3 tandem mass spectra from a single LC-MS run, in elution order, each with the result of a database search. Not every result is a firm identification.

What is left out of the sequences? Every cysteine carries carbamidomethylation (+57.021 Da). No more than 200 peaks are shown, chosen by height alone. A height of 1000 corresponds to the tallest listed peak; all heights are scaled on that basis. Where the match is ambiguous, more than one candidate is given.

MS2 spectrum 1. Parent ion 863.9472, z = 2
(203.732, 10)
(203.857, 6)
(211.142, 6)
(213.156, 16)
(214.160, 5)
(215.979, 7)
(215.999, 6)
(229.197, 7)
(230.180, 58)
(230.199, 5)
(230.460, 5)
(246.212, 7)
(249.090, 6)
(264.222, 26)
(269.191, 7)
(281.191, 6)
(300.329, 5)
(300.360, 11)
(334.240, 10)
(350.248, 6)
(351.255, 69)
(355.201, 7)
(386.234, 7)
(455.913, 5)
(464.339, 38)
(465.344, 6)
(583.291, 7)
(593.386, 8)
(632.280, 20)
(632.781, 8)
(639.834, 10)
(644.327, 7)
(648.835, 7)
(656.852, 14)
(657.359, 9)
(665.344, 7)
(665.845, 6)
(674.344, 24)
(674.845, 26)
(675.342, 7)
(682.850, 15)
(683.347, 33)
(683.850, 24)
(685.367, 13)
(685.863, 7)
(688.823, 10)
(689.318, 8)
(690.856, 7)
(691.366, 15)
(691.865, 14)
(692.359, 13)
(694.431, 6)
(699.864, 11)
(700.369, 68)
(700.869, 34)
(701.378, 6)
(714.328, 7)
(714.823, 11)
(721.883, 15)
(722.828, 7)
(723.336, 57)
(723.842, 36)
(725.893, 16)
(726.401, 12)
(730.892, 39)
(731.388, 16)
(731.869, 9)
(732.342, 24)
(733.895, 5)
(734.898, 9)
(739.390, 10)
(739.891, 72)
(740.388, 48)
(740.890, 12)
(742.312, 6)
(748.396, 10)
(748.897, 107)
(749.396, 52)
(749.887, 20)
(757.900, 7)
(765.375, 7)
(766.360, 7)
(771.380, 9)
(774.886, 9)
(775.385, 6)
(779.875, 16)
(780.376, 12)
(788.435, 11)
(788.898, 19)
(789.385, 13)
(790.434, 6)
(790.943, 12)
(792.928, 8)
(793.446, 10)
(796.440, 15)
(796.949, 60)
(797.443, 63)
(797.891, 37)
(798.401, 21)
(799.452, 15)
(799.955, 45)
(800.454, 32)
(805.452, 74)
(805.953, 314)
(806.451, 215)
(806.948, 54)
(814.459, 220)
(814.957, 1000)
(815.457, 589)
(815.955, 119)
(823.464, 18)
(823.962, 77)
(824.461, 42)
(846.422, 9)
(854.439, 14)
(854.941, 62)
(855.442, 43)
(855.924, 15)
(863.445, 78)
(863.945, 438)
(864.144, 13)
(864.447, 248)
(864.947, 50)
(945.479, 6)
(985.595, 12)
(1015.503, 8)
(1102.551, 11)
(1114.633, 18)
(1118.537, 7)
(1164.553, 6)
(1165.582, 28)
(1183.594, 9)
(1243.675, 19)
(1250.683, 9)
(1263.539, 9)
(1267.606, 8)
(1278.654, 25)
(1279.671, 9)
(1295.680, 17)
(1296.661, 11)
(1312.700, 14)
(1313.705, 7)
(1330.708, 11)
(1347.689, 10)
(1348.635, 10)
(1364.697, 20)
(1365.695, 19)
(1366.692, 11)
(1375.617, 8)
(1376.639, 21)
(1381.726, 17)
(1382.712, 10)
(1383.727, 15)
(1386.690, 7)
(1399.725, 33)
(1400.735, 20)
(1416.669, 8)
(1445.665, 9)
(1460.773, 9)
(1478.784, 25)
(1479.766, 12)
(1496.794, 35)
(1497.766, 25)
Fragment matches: 264.22 y2 +LK(+4), 351.26 y3 +S, 464.34 y4 +I, 593.39 y5 +E, 694.43 y6 +T, 823.46 y7 +E, 985.60 y8 +R(+6), 1114.63 y9 +E, 1243.68 y10 +E, 797.89 y13(2+) +PSS(ph), 230.18 b2 +K(+4)P, 1263.54 b10, 632.28 b10(2+), 1376.64 b11 +I, 688.82 b11(2+), 732.34 b12(2+) +S, 246.21 y2-18, 805.45 y7-18, 1312.70 y11-98, 656.85 y11-98(2+), 1399.73 y12-98, 700.37 y12-98(2+), 1496.79 y13-98, 748.90 y13-98(2+), 213.16 b2-17, 386.23 b4-98, 644.33 b6-98, 1165.58 b10-98, 583.29 b10-98(2+), 1278.65 b11-98, 639.83 b11-98(2+), 1445.67 b12-18, 683.35 b12-98(2+), 723.34 b12-18(2+), 1478.78 b13-98, 739.89 b13-98(2+), 779.88 b13-18(2+), 1348.64 a11, 814.96 prec-98(2+), 854.94 prec-18(2+), 863.95 prec(2+), 214.16 b2-17 isotope, 465.34 y4 isotope, 632.78 b10(2+) isotope, 657.36 y11-98(2+) isotope, 683.85 b12-98(2+) isotope, 689.32 b11(2+) isotope, 700.87 y12-98(2+) isotope, 723.84 b12-18(2+) isotope, 740.39 b13-98(2+) isotope, 740.89 b13-98(2+) 2nd isotope, 749.40 y13-98(2+) isotope, 780.38 b13-18(2+) isotope, 815.46 prec-98(2+) isotope, 815.96 prec-98(2+) 2nd isotope, 855.44 prec-18(2+) isotope, 864.45 prec(2+) isotope, 864.95 prec(2+) 2nd isotope, 1313.71 y11-98 isotope, 1400.74 y12-98 isotope
ID: K(+4)PSS(ph)EER(+6)ETEISLK(+4)
Probability: 0.60
Other possibilities: K(+4)PS(ph)SEER(+6)ETEISLK(+4) (0.40)
Positional isomers that this scan does not fully resolve.

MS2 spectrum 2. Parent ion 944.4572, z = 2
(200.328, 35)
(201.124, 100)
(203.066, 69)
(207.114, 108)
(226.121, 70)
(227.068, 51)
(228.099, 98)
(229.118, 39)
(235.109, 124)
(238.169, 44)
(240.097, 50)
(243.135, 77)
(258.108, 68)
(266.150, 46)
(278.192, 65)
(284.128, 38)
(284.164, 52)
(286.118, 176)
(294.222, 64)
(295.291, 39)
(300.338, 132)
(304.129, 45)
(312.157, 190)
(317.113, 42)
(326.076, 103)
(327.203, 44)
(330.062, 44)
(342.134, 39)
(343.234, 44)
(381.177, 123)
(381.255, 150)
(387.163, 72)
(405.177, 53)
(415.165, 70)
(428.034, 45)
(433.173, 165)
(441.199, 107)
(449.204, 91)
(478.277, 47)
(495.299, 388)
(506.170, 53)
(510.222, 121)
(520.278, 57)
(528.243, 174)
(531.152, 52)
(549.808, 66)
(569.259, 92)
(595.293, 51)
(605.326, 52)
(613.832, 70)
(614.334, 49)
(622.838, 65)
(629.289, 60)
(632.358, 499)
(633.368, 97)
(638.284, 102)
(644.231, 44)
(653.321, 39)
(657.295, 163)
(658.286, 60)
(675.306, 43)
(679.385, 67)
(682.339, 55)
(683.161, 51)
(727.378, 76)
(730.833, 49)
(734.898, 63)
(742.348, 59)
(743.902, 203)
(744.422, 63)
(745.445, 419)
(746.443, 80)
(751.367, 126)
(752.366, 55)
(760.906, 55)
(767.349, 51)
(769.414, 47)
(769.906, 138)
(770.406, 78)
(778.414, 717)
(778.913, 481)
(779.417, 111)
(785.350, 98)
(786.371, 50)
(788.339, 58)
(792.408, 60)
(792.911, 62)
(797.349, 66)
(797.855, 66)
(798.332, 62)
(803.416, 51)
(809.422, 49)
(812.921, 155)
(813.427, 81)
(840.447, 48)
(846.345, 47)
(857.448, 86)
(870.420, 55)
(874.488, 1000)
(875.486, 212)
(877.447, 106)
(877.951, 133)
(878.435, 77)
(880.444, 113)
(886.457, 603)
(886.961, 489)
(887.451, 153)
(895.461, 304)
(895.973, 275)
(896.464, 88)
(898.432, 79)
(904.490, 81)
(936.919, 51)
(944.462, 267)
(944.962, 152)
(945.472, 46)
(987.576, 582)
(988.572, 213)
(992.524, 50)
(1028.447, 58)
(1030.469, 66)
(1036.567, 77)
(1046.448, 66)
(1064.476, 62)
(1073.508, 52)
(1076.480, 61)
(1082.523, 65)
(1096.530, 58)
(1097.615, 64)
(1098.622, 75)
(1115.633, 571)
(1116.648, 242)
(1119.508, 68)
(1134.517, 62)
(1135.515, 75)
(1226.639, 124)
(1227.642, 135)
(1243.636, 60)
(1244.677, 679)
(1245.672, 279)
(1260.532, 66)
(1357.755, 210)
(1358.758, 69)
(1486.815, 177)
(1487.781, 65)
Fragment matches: 294.22 y2 +IR(+6), 381.26 y3 +S, 495.30 y4 +N, 632.36 y5 +H, 745.45 y6 +L, 874.49 y7 +E, 987.58 y8 +I, 1115.63 y9 +Q, 1244.68 y10 +E, 622.84 y10(2+), 1357.76 y11 +L, 679.39 y11(2+), 1486.82 y12 +E, 743.90 y12(2+), 235.11 b2 +FS, 531.15 b4 +S(ph)E, 644.23 b5 +L, 478.28 y4-17, 857.45 y7-17, 1097.62 y9-18, 1098.62 y9-17, 549.81 y9-17(2+), 1226.64 y10-18, 1227.64 y10-17, 613.83 y10-18(2+), 734.90 y12-18(2+), 778.41 y13-98(2+), 304.13 b3-98, 433.17 b4-98, 675.31 b6-98, 207.11 a2, 895.46 prec-98(2+), 201.12 int SI, 240.10 int EQ-18, 243.14 int EL, 258.11 int EQ, 614.33 y10-18(2+) isotope, 746.44 y6 isotope, 778.91 y13-98(2+) isotope, 779.42 y13-98(2+) 2nd isotope, 875.49 y7 isotope, 988.57 y8 isotope, 1245.67 y10 isotope, 1358.76 y11 isotope
ID: FSS(ph)ELEQIELHNSIR(+6)
Probability: 0.99
Other possibilities: none close

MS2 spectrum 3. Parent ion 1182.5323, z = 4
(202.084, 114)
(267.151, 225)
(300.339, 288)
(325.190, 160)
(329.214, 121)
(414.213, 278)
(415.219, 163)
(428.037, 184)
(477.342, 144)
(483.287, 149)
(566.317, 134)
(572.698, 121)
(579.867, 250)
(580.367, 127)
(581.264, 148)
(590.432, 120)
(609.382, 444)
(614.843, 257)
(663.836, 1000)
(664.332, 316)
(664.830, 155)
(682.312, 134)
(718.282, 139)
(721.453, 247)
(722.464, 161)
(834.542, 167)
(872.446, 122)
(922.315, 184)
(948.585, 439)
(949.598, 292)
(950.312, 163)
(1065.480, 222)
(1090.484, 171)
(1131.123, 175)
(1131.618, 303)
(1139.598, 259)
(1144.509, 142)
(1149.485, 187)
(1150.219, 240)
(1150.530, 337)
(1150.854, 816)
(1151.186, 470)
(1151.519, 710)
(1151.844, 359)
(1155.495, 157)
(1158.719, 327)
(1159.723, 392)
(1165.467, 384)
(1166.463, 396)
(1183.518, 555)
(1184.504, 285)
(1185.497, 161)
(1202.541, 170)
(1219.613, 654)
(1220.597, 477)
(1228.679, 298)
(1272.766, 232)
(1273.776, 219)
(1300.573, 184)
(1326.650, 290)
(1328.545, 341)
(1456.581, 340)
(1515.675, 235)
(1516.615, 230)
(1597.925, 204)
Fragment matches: 477.34 y4, 721.45 y6 +ML, 834.54 y7 +I, 948.59 y8 +N, 1158.72 y10 +PL, 579.87 y10(2+), 1272.77 y11 +N, 1597.93 y14 +PVE, 414.21 b3 +IYH, 1165.47 b9, 1328.55 b10 +Y, 1456.58 b11 +Q, 1131.12 y20-98(2+), 1516.62 b25-98(2+), 325.19 int NPL, 581.26 int PS(ph)PSK(+4), 415.22 b3 isotope, 580.37 y10(2+) isotope, 1131.62 y20-98(2+) isotope, 1159.72 y10 isotope, 1166.46 b9 isotope, 1273.78 y11 isotope
ID: IYHPSCYEDYQNTSSFDCTPS(ph)PSK(+4)T(ph)PVENPLNIMLNIVK(+4)
Probability: 0.25
Other possibilities: IYHPSCYEDYQNTSSFDCTPS(ph)PS(ph)K(+4)TPVENPLNIMLNIVK(+4) (0.15); IYHPSCYEDYQNTSSFDCT(ph)PS(ph)PSK(+4)TPVENPLNIMLNIVK(+4) (0.10); IYHPSCYEDYQNTSSFDCTPSPS(ph)K(+4)T(ph)PVENPLNIMLNIVK(+4) (0.05)
Positional isomers that this scan does not fully resolve.

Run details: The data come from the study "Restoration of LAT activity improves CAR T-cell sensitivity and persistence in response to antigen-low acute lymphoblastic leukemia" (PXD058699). Sample species: Homo sapiens. SDS/TCEP lysis, SP3 digestion with Lys-C/trypsin, TiO2 then Fe-NTA phosphopeptide enrichment, high-pH C18 fractionation into 12 concatenated fractions; SILAC (light/medium/heavy) analysed on Q Exactive HF-X. Sample details: strain: Jurkat (CD22BBz CAR clone) co-incubated with NALM6; material: cells; time: 15 min co-incubation; extract: phosphopeptides (TiO2 and Fe-NTA enrichment); fraction: high pH fraction 11. Cleavage enzyme: trypsin. Fragmentation: HCD; instrument: Q Exactive HF-X.